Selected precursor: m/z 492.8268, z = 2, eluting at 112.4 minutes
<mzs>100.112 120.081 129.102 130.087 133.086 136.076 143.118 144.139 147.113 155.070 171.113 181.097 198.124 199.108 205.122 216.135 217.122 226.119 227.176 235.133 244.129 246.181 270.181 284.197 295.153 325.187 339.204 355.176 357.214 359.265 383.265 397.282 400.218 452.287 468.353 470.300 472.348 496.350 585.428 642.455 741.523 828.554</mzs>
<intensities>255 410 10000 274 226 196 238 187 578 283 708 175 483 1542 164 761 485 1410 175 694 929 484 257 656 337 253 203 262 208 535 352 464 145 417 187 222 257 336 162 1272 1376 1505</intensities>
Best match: [Carbamidomethyl]-VSVGLLLVK (confidence 0.85)
Modified residues: carbamidomethylation on the N-terminus
Elemental formula: C46H85N11O12
Monoisotopic mass: 983.6379 Da
Precursor mass error: +1.1 ppm
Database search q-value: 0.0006
Protein's organism: Homo sapiens
Fragment matches: a1 at 129.10 | y1-NH3 at 130.09 | internal GL-CO at 143.12 | y1 at 147.11 | internal GL at 171.11 | a2 at 216.14 | b2-H2O at 226.12 | internal LL at 227.18 | b2 at 244.13 | y2 at 246.18 | internal VGL at 270.18 | internal GLL at 284.20 | b3-H2O at 325.19 | internal SVGL at 357.21 | y3 at 359.27 | internal VGLL at 383.27 | internal GLLL at 397.28 | b4 at 400.22 | y4 at 472.35 | y5 at 585.43 | y6 at 642.46 | y7 at 741.52 | y8 at 828.55

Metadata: Sample: Homo sapiens. Tape-stripped stratum corneum; RapiGest extraction with sonication and heating, TCEP reduction, iodoacetamide alkylation, trypsin digestion, Oasis HLB desalting; label-free LC-MS/MS on Q Exactive. Sample conditions: material: skin stratum corneum (tape strip); clinical group: normal skin. Proteins were proteolysed with trypsin. MS instrument: Q Exactive | fragmentation: HCD.